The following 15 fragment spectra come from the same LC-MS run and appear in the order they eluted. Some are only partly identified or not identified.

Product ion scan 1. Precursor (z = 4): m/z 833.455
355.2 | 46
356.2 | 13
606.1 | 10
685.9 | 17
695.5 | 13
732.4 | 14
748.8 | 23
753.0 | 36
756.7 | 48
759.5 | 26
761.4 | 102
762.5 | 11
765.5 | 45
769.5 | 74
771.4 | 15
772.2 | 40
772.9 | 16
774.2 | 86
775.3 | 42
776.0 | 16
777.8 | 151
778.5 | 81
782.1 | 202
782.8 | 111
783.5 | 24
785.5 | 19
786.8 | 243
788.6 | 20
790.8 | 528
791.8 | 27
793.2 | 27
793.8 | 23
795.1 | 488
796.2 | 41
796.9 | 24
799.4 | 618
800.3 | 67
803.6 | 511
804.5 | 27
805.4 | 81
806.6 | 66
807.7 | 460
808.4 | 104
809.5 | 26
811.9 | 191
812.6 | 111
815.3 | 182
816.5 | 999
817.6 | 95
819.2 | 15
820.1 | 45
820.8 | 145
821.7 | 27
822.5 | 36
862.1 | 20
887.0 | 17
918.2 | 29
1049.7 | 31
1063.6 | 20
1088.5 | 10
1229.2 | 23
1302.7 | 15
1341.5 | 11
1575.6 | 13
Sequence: no confident match
Observed mass: 3329.791 Da

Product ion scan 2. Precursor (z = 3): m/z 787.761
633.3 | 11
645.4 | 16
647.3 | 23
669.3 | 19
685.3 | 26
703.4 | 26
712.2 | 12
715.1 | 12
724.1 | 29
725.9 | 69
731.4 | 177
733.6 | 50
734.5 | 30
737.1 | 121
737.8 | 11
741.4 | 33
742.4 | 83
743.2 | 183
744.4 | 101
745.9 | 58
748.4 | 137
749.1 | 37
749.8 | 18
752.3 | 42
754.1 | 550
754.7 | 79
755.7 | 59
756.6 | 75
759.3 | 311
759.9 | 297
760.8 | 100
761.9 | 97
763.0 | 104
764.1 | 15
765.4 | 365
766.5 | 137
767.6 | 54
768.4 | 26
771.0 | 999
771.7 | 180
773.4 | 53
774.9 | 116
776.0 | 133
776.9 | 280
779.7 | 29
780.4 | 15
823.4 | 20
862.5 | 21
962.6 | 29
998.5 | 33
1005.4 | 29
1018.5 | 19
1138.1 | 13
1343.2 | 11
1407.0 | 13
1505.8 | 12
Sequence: none found
Observed mass: 2360.261 Da

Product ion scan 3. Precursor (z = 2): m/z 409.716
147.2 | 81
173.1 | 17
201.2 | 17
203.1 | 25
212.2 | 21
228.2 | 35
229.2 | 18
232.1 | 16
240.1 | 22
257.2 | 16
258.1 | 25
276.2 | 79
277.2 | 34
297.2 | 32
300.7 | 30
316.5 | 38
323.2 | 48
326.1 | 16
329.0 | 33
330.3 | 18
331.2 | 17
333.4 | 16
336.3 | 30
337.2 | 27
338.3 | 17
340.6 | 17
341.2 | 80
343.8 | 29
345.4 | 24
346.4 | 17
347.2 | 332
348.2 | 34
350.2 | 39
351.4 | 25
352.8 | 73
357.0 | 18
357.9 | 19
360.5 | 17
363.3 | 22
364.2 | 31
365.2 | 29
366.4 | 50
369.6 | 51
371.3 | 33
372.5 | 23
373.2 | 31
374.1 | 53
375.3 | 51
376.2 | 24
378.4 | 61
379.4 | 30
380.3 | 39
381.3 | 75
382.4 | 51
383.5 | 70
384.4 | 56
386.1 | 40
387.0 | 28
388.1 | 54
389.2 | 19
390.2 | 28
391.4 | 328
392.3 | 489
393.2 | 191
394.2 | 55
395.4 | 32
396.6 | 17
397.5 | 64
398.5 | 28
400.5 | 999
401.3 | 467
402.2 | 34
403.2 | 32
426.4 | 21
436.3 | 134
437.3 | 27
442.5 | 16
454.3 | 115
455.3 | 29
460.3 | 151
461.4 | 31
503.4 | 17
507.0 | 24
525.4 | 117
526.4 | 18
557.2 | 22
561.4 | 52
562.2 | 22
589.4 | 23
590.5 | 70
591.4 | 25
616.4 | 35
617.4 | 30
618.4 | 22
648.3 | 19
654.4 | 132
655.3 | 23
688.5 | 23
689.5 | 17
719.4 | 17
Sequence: EGATLAEK (0.98)
Bonds covered: 5 of 7 | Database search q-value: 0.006 | Observed mass: 817.417 Da
Fragment ions: y1+ = 147.2 | y2+ = 276.2 | y3+ = 347.2 | y4+ = 460.3 | y5+ = 561.4 | b4-H2O+ = 341.2 | b5-H2O+ = 454.3 | b6-H2O+ = 525.4 | b7-H2O+ = 654.4 | precursor-H2O++ = 400.5 | b5-H2O+ M+1 = 455.3 | y4+ M+1 = 461.4 | b6-H2O+ M+1 = 526.4 | y5+ M+1 = 562.2 | b7-H2O+ M+1 = 655.3

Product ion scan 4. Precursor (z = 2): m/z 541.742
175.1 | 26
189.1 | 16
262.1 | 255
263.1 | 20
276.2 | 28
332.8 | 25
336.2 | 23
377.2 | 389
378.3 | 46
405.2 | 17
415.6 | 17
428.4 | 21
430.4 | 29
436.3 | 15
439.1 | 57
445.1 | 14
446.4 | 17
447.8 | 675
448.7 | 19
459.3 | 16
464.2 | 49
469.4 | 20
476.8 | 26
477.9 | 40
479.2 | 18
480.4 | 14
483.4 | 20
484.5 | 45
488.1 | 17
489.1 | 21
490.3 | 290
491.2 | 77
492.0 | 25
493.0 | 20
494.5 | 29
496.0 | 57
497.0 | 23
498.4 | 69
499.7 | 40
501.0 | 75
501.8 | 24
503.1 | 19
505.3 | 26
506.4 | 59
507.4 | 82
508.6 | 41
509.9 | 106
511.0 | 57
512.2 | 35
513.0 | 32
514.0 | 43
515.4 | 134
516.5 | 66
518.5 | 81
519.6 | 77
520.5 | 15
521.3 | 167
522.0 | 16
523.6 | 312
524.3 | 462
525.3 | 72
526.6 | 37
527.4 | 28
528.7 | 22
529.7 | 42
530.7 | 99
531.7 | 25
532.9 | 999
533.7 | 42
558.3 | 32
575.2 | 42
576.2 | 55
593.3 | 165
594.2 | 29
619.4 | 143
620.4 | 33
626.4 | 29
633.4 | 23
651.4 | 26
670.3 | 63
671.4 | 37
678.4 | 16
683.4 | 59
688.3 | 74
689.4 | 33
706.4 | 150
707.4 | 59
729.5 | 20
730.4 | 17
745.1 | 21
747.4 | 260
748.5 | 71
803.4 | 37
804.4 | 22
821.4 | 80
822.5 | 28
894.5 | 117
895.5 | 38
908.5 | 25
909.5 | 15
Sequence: no peptide assigned
Observed mass: 1081.469 Da

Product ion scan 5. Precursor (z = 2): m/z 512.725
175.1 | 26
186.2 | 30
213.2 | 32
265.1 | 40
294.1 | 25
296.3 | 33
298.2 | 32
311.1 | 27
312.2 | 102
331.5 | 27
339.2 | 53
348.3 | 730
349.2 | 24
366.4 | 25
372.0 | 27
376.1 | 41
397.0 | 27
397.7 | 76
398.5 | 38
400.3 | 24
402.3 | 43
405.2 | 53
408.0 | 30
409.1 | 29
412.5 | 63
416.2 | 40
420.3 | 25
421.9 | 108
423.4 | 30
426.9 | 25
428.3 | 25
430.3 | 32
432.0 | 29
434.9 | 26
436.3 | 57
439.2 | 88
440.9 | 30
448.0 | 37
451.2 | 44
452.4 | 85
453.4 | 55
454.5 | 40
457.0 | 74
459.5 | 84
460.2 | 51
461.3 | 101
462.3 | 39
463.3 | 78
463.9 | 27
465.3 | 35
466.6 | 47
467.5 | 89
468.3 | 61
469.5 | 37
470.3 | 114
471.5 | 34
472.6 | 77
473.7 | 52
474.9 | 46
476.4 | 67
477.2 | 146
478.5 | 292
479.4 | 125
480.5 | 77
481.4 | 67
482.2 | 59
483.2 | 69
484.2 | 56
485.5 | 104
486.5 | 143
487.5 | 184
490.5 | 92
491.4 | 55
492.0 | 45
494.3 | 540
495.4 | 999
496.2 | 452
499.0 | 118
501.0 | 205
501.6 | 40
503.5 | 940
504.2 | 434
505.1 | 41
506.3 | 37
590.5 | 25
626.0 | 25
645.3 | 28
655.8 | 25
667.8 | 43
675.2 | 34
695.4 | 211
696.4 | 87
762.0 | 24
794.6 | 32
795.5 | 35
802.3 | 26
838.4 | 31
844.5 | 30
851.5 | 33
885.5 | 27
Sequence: unidentified
Observed mass: 1023.435 Da

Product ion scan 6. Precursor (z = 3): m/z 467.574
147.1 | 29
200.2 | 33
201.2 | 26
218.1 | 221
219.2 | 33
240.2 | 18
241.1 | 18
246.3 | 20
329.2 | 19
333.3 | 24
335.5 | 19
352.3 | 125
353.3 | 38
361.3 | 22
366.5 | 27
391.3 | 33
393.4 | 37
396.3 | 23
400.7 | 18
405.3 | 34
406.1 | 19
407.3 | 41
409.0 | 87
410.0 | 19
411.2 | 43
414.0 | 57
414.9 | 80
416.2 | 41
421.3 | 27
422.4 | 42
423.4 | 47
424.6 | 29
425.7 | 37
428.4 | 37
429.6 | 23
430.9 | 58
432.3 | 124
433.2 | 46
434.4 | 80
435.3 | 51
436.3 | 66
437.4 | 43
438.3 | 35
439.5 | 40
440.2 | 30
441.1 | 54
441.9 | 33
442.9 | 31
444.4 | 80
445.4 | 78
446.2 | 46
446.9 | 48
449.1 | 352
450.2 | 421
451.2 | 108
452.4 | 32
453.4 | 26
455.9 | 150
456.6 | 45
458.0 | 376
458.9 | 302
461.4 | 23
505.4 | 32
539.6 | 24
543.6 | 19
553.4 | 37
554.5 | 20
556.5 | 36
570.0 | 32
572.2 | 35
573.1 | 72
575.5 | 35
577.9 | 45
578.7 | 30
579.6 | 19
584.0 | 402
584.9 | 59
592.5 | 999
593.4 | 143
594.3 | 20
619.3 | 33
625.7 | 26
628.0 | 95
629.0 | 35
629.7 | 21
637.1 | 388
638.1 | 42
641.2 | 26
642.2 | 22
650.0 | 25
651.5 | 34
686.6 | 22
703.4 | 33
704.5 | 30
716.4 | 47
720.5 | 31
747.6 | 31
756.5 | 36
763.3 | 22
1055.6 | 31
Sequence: KEAVKEYGYDAK (0.99)
Bonds covered: 7 of 11 | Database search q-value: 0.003 | Observed mass: 1399.700 Da
Fragment ions: y1+ = 147.1 | y2+ = 218.1 | y5+ = 553.4 | y6+ = 716.4 | y11++ = 637.1 | b3+ = 329.2 | b4+ = 428.4 | b10++ = 592.5 | y9-H2O+++ = 352.3 | b11++ or y11-H2O++ = 628.0

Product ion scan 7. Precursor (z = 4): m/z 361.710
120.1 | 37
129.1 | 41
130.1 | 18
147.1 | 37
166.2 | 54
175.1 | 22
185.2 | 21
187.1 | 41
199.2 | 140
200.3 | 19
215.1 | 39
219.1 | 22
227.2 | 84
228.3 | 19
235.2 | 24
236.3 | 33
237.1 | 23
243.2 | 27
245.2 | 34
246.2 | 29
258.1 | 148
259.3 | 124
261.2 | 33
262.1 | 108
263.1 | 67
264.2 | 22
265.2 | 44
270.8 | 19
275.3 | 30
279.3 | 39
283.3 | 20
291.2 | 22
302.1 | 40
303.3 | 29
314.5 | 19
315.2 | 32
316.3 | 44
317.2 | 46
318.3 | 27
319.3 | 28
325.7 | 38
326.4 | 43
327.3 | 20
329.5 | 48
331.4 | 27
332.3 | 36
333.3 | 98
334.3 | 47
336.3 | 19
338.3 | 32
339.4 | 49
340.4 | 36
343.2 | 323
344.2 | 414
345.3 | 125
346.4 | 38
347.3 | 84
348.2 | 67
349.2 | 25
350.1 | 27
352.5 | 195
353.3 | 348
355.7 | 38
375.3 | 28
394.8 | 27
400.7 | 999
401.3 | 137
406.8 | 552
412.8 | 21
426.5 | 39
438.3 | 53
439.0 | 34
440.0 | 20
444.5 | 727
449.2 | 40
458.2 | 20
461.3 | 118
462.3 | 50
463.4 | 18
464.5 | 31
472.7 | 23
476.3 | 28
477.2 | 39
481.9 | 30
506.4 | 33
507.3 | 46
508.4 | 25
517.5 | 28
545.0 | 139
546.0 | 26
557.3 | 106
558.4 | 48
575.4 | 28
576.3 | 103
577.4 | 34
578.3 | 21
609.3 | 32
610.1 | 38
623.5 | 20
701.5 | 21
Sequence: IIESNRVDLEKK (0.85) / none of these (0.15)
Bonds covered: 5 of 11 | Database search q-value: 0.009 | Observed mass: 1442.811 Da
Fragment ions: y1+ = 147.1 | y2+ = 275.3 | y9++ = 545.0 | b2+ = 227.2 | b5+ = 557.3 | y2-NH3+ = 258.1 | b10-H2O++ = 576.3 | a2+ = 199.2 | b7++ or y10+++ = 406.8 | y7++ or y11+++ = 444.5 | b5+ M+1 = 558.4

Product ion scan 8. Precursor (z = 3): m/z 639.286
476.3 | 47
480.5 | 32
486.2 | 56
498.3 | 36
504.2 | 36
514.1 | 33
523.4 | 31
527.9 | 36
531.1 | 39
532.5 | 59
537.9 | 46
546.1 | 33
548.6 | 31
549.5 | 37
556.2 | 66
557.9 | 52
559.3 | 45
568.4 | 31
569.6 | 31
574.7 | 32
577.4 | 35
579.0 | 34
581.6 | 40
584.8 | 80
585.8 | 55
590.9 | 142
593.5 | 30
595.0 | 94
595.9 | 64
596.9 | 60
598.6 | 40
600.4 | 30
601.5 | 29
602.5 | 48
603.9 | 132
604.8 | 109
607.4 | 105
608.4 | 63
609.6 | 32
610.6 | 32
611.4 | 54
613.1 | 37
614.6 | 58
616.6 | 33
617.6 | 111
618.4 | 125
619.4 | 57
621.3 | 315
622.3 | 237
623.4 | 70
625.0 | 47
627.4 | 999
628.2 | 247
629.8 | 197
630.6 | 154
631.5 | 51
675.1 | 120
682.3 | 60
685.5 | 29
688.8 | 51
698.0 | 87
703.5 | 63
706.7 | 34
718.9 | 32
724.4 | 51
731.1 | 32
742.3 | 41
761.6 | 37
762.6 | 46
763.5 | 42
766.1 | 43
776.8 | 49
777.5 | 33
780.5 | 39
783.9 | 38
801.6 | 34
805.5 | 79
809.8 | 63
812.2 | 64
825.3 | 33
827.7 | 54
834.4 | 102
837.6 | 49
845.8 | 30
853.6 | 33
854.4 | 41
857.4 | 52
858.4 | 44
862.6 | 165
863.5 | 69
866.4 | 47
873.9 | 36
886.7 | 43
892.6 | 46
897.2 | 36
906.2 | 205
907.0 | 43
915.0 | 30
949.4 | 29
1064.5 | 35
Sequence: unassigned
Observed mass: 1914.836 Da

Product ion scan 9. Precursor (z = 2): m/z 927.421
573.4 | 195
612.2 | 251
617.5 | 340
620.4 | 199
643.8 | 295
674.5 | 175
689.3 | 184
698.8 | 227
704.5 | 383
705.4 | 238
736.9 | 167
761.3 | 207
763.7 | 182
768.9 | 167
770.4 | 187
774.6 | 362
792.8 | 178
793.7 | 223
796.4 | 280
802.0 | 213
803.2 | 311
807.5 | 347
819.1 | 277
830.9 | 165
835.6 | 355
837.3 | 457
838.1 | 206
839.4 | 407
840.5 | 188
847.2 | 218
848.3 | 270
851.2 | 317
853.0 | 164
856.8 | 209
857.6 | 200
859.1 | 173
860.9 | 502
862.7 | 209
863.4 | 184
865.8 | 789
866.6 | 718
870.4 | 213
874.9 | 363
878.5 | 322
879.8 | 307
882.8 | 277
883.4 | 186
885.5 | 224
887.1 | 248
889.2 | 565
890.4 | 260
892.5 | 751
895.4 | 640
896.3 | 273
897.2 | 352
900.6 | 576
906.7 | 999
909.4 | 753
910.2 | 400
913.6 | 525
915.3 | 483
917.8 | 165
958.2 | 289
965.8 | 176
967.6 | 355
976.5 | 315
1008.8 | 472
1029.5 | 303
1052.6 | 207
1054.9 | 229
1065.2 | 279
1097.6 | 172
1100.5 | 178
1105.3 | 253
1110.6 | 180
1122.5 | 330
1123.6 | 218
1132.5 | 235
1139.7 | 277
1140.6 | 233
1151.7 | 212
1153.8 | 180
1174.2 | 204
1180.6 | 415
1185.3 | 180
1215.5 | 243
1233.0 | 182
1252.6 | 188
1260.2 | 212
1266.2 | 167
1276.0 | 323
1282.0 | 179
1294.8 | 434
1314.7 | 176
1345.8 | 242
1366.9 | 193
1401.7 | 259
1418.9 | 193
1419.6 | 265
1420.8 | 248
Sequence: unknown
Observed mass: 1852.827 Da

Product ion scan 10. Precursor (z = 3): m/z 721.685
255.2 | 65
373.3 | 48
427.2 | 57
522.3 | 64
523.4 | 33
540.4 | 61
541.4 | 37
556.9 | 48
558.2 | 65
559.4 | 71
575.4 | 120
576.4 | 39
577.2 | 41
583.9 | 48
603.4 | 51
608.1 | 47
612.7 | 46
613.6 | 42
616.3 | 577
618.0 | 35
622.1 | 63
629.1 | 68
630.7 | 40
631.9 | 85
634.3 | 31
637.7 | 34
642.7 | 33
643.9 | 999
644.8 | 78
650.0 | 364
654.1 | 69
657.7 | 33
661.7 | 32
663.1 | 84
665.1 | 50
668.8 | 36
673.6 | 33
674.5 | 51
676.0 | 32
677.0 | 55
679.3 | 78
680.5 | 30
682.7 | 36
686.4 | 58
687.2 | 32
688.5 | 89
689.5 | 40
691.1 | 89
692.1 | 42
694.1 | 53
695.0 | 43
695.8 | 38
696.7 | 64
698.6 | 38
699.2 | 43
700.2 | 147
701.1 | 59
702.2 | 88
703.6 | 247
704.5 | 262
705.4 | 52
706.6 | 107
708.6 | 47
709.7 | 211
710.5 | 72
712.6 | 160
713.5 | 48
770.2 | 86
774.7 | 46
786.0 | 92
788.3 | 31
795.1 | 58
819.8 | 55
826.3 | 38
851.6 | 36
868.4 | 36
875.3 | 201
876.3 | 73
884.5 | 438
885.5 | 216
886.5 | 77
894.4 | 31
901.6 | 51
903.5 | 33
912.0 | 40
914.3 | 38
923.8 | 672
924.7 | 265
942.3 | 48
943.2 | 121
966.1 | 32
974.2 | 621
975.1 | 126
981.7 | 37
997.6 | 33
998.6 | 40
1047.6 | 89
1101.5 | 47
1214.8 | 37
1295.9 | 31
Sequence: SETPPIYIKDDDDVSEALR (0.85) / none of these (0.15)
Bonds covered: 8 of 18 | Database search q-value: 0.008 | Observed mass: 2162.033 Da
Fragment ions: y5+ = 575.4 | y6+ = 674.5 | y11++ = 631.9 | y12++ = 688.5 | y13++ = 770.2 | y15++ = 875.3 | y16++ = 923.8 | y16+++ = 616.3 | y17++ = 974.2 | y17+++ = 650.0 | b7+ = 788.3 | b8+ = 901.6 | y17-H2O+++ = 643.9 | b14-H2O++ = 786.0 | y5+ M+1 = 576.4

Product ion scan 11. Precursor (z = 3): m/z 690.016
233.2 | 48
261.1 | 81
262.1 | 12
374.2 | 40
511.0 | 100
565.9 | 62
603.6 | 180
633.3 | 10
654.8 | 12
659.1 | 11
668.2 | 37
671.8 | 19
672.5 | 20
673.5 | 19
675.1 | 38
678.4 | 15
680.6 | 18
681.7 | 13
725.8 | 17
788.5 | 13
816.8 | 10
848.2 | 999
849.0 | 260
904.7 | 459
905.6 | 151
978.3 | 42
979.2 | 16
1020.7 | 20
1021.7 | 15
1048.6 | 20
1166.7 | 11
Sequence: IFLPFADEDPKTAEIM[Oxidation]SK (0.90)
Bonds covered: 4 of 17 | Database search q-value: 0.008 | Observed mass: 2067.026 Da
Fragment ions: y9+ = 1020.7 | y9++ = 511.0 | y15++ = 848.2 | y15+++ = 565.9 | y16++ = 904.7 | y16+++ = 603.6 | y17++ = 978.3 | b2+ = 261.1 | b3+ = 374.2 | b9+ = 1048.6 | a2+ = 233.2 | y9+ M+1 = 1021.7

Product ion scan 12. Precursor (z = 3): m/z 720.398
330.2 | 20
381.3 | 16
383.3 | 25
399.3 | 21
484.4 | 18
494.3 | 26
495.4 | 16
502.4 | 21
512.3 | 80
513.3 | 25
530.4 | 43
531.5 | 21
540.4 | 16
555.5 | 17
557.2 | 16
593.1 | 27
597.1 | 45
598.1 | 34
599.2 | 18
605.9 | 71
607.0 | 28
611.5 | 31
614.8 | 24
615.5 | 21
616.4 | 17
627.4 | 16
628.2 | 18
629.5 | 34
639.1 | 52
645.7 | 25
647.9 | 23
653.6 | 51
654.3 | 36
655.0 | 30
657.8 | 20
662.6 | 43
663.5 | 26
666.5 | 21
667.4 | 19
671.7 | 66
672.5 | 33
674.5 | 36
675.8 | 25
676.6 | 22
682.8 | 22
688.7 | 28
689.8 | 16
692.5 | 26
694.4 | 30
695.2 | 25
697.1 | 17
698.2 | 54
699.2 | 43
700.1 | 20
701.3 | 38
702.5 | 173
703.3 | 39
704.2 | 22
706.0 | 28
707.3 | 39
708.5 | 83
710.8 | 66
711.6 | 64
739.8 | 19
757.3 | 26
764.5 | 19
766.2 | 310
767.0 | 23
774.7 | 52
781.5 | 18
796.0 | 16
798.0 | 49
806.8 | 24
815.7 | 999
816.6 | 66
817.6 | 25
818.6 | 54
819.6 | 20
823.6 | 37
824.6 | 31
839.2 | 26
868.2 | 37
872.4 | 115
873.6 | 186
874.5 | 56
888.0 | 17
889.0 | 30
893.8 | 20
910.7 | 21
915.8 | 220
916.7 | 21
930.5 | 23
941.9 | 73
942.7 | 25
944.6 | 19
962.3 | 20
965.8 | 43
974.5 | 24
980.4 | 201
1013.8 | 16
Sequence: not identified
Observed mass: 2158.172 Da

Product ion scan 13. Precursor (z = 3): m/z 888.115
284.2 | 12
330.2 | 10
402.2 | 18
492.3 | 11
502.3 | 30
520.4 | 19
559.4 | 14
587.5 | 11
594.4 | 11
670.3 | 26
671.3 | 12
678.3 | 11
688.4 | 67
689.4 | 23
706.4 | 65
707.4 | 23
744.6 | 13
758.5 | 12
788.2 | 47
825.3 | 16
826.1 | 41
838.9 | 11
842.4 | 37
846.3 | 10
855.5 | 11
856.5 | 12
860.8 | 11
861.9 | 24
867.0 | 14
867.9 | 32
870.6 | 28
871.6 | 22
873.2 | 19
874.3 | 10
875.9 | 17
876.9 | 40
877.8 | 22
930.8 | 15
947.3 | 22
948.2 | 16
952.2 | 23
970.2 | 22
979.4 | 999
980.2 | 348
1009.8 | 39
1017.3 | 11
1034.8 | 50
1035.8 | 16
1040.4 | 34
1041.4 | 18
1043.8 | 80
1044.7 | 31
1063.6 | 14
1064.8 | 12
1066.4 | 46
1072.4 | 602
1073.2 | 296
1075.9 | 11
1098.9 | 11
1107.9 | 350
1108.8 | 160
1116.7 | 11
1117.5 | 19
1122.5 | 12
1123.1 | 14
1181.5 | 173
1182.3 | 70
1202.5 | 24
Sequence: TSLFAGEPSPFVM[Oxidation]ELPQYHIPSAK (0.90)
Bonds covered: 6 of 23 | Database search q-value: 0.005 | Observed mass: 2661.323 Da
Fragment ions: y9+ = 1040.4 | y17++ = 979.4 | y18++ = 1043.8 | y19++ = 1072.4 | y20++ = 1107.9 | y21++ = 1181.5 | b7+ = 706.4 | b5-H2O+ = 502.3 | b7-H2O+ = 688.4 | b7-H2O+ M+1 = 689.4 | b7+ M+1 = 707.4 | y9+ M+1 = 1041.4

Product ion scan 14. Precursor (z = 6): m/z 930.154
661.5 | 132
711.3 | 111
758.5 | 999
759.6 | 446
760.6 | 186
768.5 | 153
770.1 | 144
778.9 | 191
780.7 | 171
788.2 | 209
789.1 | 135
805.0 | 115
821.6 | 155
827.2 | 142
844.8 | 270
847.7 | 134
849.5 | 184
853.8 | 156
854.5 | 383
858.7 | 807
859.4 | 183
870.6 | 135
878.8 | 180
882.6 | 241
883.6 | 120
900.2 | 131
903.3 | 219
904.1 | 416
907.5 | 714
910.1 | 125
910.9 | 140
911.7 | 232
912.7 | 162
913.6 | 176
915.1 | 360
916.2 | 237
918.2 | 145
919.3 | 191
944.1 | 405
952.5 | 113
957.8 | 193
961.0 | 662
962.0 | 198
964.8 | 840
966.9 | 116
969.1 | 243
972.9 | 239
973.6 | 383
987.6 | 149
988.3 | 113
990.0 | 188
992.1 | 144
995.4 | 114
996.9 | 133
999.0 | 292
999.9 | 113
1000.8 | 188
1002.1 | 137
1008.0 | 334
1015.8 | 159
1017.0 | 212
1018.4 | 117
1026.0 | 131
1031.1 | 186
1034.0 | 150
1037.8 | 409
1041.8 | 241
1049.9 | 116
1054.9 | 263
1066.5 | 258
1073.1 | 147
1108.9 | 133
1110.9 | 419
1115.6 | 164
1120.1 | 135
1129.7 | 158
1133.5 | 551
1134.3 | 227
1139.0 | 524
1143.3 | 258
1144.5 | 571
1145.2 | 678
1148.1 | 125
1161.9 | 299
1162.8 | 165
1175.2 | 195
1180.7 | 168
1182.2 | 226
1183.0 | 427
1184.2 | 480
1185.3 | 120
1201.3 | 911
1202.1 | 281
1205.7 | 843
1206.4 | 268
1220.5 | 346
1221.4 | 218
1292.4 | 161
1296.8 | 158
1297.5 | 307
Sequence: unknown
Observed mass: 5574.880 Da

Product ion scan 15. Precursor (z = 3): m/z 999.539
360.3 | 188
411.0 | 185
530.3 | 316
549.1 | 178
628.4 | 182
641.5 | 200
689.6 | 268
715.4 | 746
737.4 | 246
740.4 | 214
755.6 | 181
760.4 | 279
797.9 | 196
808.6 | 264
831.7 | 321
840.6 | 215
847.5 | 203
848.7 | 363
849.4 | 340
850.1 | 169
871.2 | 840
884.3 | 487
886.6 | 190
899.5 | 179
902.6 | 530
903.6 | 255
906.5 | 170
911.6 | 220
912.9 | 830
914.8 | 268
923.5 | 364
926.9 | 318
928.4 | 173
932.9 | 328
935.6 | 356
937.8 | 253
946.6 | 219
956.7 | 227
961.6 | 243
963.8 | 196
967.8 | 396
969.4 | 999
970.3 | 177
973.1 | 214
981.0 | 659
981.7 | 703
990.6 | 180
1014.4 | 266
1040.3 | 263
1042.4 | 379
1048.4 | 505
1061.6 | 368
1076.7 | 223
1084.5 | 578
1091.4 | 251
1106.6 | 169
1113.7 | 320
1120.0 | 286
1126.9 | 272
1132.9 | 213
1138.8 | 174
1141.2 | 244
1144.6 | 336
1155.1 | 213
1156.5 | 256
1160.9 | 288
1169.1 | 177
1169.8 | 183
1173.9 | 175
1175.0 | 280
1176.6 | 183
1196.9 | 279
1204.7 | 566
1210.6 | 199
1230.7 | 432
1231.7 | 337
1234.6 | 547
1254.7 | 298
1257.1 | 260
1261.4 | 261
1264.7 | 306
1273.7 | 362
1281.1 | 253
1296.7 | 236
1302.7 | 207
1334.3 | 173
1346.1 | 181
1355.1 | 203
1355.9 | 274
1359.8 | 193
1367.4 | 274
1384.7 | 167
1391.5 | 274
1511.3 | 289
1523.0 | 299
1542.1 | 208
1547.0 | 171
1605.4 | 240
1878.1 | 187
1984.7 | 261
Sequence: unidentified
Observed mass: 2995.595 Da

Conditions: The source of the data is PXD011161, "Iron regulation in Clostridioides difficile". Species of origin: Clostridioides difficile 050-P50-2011. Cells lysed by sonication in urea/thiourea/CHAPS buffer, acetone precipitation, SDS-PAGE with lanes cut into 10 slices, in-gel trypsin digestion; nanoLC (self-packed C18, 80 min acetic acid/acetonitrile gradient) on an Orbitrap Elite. Recorded for this sample: material: cells (cytoplasmic proteome); genotype: wild type; treatment: low iron; dose: 0.2 µM iron; time: exponential growth phase; medium: Clostridium difficile minimal medium (CDMM). Proteins were digested with trypsin. Mass spectrometer: LTQ Orbitrap Elite. Fragmentation method: CID. The fragment scans are low resolution (about ±0.5 m/z).